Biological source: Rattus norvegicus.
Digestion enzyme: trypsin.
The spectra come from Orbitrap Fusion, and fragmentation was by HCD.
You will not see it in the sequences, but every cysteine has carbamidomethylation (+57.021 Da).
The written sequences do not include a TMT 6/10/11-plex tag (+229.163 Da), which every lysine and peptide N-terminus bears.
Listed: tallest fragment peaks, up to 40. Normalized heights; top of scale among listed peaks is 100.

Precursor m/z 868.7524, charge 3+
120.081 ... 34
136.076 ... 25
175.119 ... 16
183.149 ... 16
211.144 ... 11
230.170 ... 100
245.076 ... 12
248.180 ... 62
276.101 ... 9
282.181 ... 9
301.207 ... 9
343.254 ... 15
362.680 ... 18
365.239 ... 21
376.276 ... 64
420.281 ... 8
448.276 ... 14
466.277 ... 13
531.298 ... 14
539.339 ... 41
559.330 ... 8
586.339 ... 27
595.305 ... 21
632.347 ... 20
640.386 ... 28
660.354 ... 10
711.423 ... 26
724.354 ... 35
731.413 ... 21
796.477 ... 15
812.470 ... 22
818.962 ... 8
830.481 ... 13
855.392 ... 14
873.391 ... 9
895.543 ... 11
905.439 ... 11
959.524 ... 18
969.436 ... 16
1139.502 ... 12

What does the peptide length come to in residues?
Peptide length = 18 residues.

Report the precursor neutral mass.
In daltons, 2603.235, from (m/z − 1.00728) × 3.

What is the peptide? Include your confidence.
AFM[Oxidation]EMNSTMFDELTATYK (confidence 99%)

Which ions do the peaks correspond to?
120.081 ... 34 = F immonium
136.076 ... 25 = Y immonium
175.119 ... 16 = n/a
183.149 ... 16 = n/a
211.144 ... 11 = n/a
230.170 ... 100 = intact tag
245.076 ... 12 = int(DE)
248.180 ... 62 = n/a
276.101 ... 9 = n/a
282.181 ... 9 = n/a
301.207 ... 9 = b1
343.254 ... 15 = n/a
362.680 ... 18 = n/a
365.239 ... 21 = n/a
376.276 ... 64 = y1
420.281 ... 8 = a2
448.276 ... 14 = b2
466.277 ... 13 = n/a
531.298 ... 14 = n/a
539.339 ... 41 = y2
559.330 ... 8 = n/a
586.339 ... 27 = n/a
595.305 ... 21 = b3
632.347 ... 20 = n/a
640.386 ... 28 = y3
660.354 ... 10 = b4-64
711.423 ... 26 = y4
724.354 ... 35 = b4
731.413 ... 21 = n/a
796.477 ... 15 = n/a
812.470 ... 22 = y5
818.962 ... 8 = n/a
830.481 ... 13 = n/a
855.392 ... 14 = b5
873.391 ... 9 = n/a
895.543 ... 11 = n/a
905.439 ... 11 = b6-64
959.524 ... 18 = n/a
969.436 ... 16 = b6
1139.502 ... 12 = b8-18